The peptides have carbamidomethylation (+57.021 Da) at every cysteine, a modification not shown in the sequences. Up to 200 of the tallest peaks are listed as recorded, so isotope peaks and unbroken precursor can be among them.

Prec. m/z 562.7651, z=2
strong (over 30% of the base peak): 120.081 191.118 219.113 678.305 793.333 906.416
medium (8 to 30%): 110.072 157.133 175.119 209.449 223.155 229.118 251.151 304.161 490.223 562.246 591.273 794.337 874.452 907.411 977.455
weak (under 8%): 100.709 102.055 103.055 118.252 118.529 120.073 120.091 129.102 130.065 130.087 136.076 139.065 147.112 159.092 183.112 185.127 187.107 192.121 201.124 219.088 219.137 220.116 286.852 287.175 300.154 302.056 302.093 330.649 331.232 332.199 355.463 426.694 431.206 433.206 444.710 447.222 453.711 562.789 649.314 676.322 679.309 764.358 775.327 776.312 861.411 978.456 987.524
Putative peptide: FAIDSTGEER (near certain, 99%)
Elemental formula: C47H73N13O19
Theoretical neutral mass: 1123.5146 Da
Error: +1.0 ppm
Bond coverage: 9 of 9
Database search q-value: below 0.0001
Peak annotations: 175.119 is y1, 304.161 is y2, 433.206 is y3, 490.223 is y4, 591.273 is y5, 678.305 is y6, 793.333 is y7, 906.416 is y8, 453.711 is y8²⁺, 977.455 is y9, 219.113 is b2, 332.199 is b3, 447.222 is b4, 330.649 is y6-H2O²⁺, 775.327 is y7-H2O, 776.312 is y7-NH3, 444.710 is y8-H2O²⁺, 191.118 is a2, 157.133 is int(AI-CO), 185.127 is int(AI), 201.124 is int(ID-CO), 229.118 is int(ID), 300.154 is int(AID), 102.055 is immonium E, 120.081 is immonium F, 192.121 is a2 13C, 220.116 is b2 13C, 679.309 is y6 13C, 794.337 is y7 13C, 907.411 is y8 13C, 978.456 is y9 13C

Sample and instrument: Sample: Arabidopsis thaliana. The sample: strain: Columbia-0; genotype: wild type. Digest: trypsin. Instrument used: Q Exactive HF. Fragmentation used: HCD.